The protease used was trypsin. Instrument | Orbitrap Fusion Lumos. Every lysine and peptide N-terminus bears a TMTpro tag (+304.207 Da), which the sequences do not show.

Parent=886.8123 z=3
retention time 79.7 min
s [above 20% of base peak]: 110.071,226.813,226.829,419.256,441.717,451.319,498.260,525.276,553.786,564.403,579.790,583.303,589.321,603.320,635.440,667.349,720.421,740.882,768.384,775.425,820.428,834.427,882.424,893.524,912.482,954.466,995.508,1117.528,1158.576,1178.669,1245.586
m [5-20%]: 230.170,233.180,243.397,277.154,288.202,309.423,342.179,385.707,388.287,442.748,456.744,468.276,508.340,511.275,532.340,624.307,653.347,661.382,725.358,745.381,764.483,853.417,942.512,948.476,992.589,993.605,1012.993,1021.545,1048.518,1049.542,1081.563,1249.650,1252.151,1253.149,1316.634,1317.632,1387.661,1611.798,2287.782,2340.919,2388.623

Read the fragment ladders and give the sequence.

Precursor m/z 886.8123, charge 3+, neutral mass 2657.415 Da.

Take water plus a proton (19.018) as the start and read the y series from the C-terminus:
y1 451.319: +432.301 = K(+304.21)
y2 564.403: +113.084 = L/I
y3 635.440: +71.037 = A
y4 764.483: +129.043 = E
y5 893.524: +129.041 = E
y6 992.589: +99.065 = V
y7 1178.669: +186.080 = W
Difference between MH+ and the last y ion: 1479.75 = a gap, left open

The b-ion series, read from the N-terminus, with a start of 1.007 (one proton):
b1 419.256: +418.249 = N with the terminal +304.21
b2 532.340: +113.084 = L/I
b4 775.425: +243.085 = maybe D + Q, or E + N, or G + W; order not shown
b5 912.482: +137.057 = H
b6 1049.542: +137.060 = H

Across the two ladders, b 1049.542 to the complement of y 1178.669: 431.22 = a gap, left open

These singly charged ions give only part of the sequence: NL<gap 243.085>HH<gap 431.22>WVEEALK. L = Leu or Ile.

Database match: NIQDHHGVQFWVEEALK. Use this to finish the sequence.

The gap of 243.085 is QD, calculated 243.086.
The gap of 431.22 is GVQF, calculated 431.217.
Total: 2657.421 Da calculated, 2657.415 Da from the precursor.

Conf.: very strong, 99%
Fragment ions: immonium H 110.071 | b1 419.256 | y1 451.319 | b5 2+ 456.744 | b6 2+ 525.276 | b2 532.340 | b7 2+ 553.786 | y2 564.403 | b8 2+ 603.320 | y3 635.440 | b9 2+ 667.349 | b10 2+ 740.882 | y4 764.483 | b4 775.425 | y5 893.524 | b5 912.482 | y13 2+ 942.512 | y6 992.589 | a6 1021.545 | b6 1049.542 | y7 1178.669
Another precursor seems to contribute: YDANNIYLAAQYTQTYNATR [z=3] - b2 583.303 | y5 624.307 | y6 725.358 | b4 768.384 | y7 853.417 | b5 882.424 | y8 954.466 | b6 995.508 | y9 1117.528 | b7 1158.576 | y10 1245.586 | y12 1387.661